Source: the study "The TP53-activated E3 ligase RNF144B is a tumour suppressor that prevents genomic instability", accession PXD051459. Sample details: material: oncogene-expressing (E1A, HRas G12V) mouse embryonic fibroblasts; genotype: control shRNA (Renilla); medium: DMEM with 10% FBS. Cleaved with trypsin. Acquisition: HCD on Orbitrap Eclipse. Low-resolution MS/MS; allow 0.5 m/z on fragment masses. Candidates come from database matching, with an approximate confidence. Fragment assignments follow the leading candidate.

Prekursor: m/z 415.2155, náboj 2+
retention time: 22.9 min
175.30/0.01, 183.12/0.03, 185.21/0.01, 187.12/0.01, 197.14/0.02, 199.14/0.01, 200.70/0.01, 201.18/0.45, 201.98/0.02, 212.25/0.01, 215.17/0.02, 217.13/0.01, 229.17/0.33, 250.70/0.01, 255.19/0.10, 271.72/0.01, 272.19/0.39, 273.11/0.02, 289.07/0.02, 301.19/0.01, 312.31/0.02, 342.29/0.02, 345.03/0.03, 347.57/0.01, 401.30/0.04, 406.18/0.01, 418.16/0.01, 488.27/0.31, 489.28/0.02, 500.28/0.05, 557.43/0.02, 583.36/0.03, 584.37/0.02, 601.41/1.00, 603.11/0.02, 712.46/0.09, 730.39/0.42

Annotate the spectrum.
272.19,y2+ +PR
500.28,y4+ +PM
601.41,y5+ +T
730.39,y6+ +E
229.17,b2+ +VE
255.19,y2-NH3+
583.36,y5-H2O+
712.46,y6-H2O+
312.31,b3-H2O+
201.18,a2+

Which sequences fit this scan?
VETPMPR
Match confidence: secure, 98%
Could also be: none in contention